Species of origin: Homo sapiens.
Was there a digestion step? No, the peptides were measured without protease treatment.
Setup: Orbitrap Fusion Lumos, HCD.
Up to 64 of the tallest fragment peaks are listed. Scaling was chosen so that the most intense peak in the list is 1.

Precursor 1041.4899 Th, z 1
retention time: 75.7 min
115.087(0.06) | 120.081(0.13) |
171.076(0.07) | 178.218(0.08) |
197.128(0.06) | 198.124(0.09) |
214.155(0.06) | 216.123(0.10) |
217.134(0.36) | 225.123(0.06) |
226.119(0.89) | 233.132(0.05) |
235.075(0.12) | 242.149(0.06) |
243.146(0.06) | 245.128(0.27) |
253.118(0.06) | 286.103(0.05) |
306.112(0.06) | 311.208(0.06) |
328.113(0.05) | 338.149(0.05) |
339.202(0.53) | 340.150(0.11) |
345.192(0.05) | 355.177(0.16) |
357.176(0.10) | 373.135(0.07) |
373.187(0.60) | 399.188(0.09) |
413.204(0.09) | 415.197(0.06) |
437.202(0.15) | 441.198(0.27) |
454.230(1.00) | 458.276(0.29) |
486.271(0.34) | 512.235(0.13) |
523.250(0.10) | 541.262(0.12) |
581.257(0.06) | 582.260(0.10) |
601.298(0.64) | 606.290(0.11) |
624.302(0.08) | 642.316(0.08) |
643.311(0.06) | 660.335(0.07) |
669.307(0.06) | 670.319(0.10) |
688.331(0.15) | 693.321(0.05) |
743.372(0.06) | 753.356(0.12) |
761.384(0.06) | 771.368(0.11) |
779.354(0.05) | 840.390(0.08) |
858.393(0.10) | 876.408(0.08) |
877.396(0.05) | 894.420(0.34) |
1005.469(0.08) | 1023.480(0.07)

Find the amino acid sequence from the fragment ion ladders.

The precursor at m/z 1041.4899, charge 1+, has a neutral mass of 1040.483 Da.

y series, read from the C-terminus, starting from water plus a proton (19.018):
y2 253.118: +234.100 = a mass that would fit A + Y, or F + S, or H + P
y4 441.198: +188.080 = a mass that would fit G + M, or S + T
y6 669.307: +228.109 = a mass that would fit D + L/I, or E + V, or M + P
y8 894.420: +225.113 = a mass that would fit P + Q
From the last y ion to the whole peptide (MH+): 147.07 = F

Series: b; read from: N-terminus; start: a proton (1.007):
b2 245.128: +244.121 = a mass that would fit F + P, or L/I + M
b3 373.187: +128.059 = Q
b4 486.271: +113.084 = L/I
b5 601.298: +115.027 = D
b6 688.331: +87.033 = S
b8 876.408: +188.077 = a mass that would fit G + M, or S + T
From the end of the b ladder to the whole peptide (MH+, less water): 147.07 = F

Given the precursor mass, the b ion at 245.128 and the y ion at 894.420 break bonds that are 97.05 apart: P
Given the precursor mass, the b ion at 688.331 and the y ion at 253.118 break bonds that are 101.05 apart: T
Given the precursor mass, the b ion at 876.408 and the y ion at 253.118 break bonds that are 87.03 apart: S

Peptide match FPQLDSTSF; calc. mass 1040.481 Da. The ladders do not distinguish L from I.

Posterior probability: 99%
Peak assignments: 120.081 is imm(F); 217.134 is a_2; 245.128 is b_2; 253.118 is y_2; 339.202 is internal-PQL; 345.192 is a_3; 357.176 is internal-QLD; 373.187 is b_3; 441.198 is y_4; 454.230 is internal-PQLD; 458.276 is a_4; 486.271 is b_4; 541.262 is internal-PQLDS; 601.298 is b_5; 660.335 is a_6; 669.307 is y_6; 670.319 is b_6-18; 688.331 is b_6; 771.368 is b_7-18; 779.354 is y_7-18; 858.393 is b_8-18; 876.408 is b_8; 877.396 is y_8-17; 894.420 is y_8; 1023.480 is precursor-18